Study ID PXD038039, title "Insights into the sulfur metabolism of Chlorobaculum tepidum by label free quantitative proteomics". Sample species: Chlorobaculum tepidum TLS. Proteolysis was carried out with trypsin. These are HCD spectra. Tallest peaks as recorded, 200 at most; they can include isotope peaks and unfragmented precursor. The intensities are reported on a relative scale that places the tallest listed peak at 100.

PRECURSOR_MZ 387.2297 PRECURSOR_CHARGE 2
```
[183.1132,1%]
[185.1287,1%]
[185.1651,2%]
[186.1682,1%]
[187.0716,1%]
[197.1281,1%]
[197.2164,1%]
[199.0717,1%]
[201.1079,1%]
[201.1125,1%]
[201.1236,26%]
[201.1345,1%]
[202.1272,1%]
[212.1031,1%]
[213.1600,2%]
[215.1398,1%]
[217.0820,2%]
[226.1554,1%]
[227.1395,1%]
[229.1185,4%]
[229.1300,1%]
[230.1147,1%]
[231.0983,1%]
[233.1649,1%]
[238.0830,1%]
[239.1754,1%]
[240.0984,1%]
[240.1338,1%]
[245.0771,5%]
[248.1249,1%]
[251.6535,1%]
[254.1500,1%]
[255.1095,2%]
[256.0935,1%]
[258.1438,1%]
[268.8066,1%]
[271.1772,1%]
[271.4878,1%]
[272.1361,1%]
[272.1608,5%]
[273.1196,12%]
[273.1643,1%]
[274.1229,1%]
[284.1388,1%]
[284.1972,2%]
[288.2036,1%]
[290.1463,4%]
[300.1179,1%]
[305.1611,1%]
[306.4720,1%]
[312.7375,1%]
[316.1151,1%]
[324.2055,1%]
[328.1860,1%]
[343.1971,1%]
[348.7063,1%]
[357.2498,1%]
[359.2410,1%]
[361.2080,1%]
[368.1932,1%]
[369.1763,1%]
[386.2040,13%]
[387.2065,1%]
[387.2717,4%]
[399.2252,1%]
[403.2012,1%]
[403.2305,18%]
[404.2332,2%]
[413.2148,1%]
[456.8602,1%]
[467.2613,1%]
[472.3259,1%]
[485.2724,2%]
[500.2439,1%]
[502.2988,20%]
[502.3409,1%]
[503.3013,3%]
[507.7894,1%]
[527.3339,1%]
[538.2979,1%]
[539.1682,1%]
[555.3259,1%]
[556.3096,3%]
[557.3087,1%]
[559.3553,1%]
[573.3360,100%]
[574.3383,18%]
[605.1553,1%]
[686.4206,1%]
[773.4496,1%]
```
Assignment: SIAVLDR
Conf.: secure
Mods: none
Elemental formula: C33H60N10O11
Mass error: +0.7 ppm
Intensity explained: 80%
Cleavages seen: 5 of 6
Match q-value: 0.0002
Protein's organism: Chlorobaculum tepidum
Labelled peaks:
573.3360,y5
201.1236,b2
502.2988,y4
403.2305,y3
574.3383,y5 M+1
273.1196,y2-NH3
272.1608,b3
290.1463,y2
229.1185,internal LD
503.3013,y4 M+1
556.3096,y5-NH3
185.1651,internal VL-CO
284.1972,internal IAV
404.2332,y3 M+1
485.2724,y4-NH3
213.1600,internal VL
202.1272,b2 M+1
399.2252,internal AVLD
555.3259,y5-H2O
185.1287,internal IA
328.1860,internal VLD
272.1361,y2-H2O
273.1643,b3 M+1
254.1500,b3-H2O
686.4206,y6
557.3087,y5-NH3 M+1
183.1132,b2-H2O
274.1229,y2-NH3 M+1
773.4496,precursor
186.1682,internal VL-CO M+1
251.6535,y4²⁺